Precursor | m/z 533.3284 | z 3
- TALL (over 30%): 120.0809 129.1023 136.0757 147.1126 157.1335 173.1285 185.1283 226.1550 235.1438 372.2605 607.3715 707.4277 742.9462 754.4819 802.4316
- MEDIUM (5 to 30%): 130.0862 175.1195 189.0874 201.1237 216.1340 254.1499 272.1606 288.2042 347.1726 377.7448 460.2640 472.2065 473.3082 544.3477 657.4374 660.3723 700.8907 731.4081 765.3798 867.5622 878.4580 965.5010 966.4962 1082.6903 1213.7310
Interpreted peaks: y1 at 147.11; y3 at 372.26; y4 at 473.31; y5 at 544.35; y7 at 754.48; y7^2+ at 377.74; y8 at 867.56; y10 at 1082.69; y11 at 1213.73; y11^2+ at 607.37; y13^2+ at 707.43; y14^2+ at 742.95; b2 at 185.13; b3 at 272.16; b7 at 731.41; y1-H2O at 129.10; y1-NH3 at 130.09; b3-H2O at 254.15; a2 at 157.13; internal SI-CO at 173.13; internal SI at 201.12; internal SK at 216.13; internal PK at 226.16; internal MSK at 347.17
Assignment: LASIMSKLPLATPKK
Chance of being right: 99%
Molecular formula: C73H132N18O19S; Intensity explained: 69%; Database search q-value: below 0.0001; From protein: Ubinuclein-2 (Ubn2, Q80WC1); Measured neutral mass: 1596.963 Da; Residues whose order the peaks leave open: S6-K7, P9-L10, P13-K14

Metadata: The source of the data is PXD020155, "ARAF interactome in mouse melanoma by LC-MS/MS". Species of origin: Mus musculus. Recorded for this sample: strain: NRAS-mutated mouse melanoma cells; material: cultured melanoma cells; medium: HAM F-12 with 10% fetal bovine serum; extract: anti-ARAF immunoprecipitation, on-bead tryptic digest. Proteolysis was carried out with trypsin. Fragmentation was carried out by HCD, with Q Exactive HF-X as the instrument.